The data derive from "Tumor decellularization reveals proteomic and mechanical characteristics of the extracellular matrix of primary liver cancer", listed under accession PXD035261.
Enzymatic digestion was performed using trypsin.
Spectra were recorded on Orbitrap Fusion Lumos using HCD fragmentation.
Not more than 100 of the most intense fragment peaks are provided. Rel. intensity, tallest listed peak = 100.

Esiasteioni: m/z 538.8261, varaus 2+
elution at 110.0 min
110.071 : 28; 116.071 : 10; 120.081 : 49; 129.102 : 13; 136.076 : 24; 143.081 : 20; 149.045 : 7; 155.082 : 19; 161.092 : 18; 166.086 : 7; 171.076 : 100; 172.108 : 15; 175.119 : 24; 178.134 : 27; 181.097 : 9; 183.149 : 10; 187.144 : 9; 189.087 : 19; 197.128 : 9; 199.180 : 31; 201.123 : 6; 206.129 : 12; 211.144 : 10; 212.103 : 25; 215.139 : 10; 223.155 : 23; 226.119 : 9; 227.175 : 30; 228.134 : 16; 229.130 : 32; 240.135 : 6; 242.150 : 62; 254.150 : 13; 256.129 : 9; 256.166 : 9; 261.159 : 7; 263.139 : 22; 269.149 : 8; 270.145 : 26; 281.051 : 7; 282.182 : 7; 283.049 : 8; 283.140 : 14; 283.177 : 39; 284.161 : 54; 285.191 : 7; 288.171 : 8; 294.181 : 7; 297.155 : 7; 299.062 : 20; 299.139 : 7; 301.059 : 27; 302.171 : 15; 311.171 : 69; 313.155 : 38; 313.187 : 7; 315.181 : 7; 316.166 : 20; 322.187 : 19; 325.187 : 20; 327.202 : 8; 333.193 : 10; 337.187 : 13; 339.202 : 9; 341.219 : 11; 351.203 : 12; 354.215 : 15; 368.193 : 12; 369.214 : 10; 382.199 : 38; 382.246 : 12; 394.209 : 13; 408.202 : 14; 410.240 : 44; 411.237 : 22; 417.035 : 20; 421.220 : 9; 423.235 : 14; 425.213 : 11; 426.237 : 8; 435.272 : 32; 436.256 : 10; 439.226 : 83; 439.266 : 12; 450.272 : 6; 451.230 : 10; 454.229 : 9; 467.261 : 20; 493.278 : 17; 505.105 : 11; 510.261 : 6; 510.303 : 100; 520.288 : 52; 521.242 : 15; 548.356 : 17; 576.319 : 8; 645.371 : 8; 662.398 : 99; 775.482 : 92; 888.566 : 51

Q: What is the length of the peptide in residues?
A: 9 residues in total.

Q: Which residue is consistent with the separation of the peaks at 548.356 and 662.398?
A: Delta = 114.042; match: asparagine (N) (residue mass 114.043).

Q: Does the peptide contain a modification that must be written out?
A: No modifications to list.

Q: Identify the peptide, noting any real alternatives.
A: STLLNILFR (prob. 0.99)

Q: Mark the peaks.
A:
b2-H2O	171.076
y5	662.398
y6	775.482
b3-H2O	284.161
y7	888.566
imm F	120.081
y3	435.272
y1	175.119
b2	189.087
y2	322.187
a2	161.092
y4	548.356
b3	302.171
int LLN	341.219
y5-NH3	645.371

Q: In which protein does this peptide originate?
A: Galactosylceramide sulfotransferase (GAL3ST1, Q99999), residues 89 to 97.

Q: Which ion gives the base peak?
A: The peak at m/z 171.076 comes from b2-H2O, that is, the first 2 residues (ST), charge 1+ after loss of water.

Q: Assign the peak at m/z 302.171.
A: m/z 302.171, ion b3, the first 3 residues (STL), charge 1+.